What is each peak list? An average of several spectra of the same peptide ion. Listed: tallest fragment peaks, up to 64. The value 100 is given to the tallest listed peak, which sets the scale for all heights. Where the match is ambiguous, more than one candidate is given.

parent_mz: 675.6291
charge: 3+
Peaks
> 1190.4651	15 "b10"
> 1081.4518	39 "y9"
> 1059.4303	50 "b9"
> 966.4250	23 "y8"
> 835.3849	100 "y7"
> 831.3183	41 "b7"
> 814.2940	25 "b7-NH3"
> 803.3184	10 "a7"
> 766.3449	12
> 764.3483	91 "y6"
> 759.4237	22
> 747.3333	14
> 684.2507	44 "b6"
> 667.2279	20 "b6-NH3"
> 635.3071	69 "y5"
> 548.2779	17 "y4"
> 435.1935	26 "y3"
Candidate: YYGGNEFIDMAESLC(cam)QK (0.99)
Mods: carbamidomethylation on C15
Elemental formula: C88H129N21O30S2
Theoretical neutral mass: 2023.8656 Da
Backbone bonds with an ion: 9 of 16
Order taken from the database: Y1-E6, C15-K17

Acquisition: The sample originates from Zea mays. The experiment used CID for fragmentation.